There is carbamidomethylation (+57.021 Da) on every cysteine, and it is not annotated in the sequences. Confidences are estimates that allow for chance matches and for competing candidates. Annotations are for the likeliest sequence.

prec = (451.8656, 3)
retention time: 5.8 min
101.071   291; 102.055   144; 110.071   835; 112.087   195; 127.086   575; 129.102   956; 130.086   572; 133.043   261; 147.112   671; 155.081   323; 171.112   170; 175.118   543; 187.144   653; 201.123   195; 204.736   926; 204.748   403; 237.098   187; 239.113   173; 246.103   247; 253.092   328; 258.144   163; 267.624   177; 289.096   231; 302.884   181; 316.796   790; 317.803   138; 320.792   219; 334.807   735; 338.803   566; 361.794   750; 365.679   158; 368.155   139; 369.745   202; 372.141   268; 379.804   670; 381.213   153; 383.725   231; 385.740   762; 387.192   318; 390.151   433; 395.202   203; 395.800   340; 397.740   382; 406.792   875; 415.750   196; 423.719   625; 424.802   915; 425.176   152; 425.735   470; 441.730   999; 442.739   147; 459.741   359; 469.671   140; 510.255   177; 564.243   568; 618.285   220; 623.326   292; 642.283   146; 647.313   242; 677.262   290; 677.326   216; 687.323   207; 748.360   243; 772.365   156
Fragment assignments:
ion	m/z
y1	147.112
y4	564.243
y5	677.326
b2	253.092
b3	390.151
b4++	246.103
b6	677.262
y1-H2O	129.102
y1-NH3	130.086
y2-H2O	258.144
b3-H2O	372.141
b4-H2O++	237.098
HTAD internal	425.176
imm(Q)	101.071
imm(E)	102.055
imm(H)	110.071
imm(C(cam))	133.043
Sequence: DHHTADLCQEK
Match probability: 99%
PTMs: only the fixed ones | Theoretical neutral mass: 1352.5779 Da | Backbone bonds with an ion: 6 of 10 | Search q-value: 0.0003 | Protein match: Protein-glutamine gamma-glutamyltransferase 2 (Tgm2, P21981) | Location: 20-30 | Organism: Mus musculus | Neutral mass: 1352.575 Da

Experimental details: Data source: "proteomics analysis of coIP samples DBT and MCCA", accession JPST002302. The biological source of the sample is Mus musculus. Sample details: treatment: anti-MCCA antibody pull-down. The digestion used trypsin. Fragmentation was carried out by HCD, with Q Exactive as the instrument.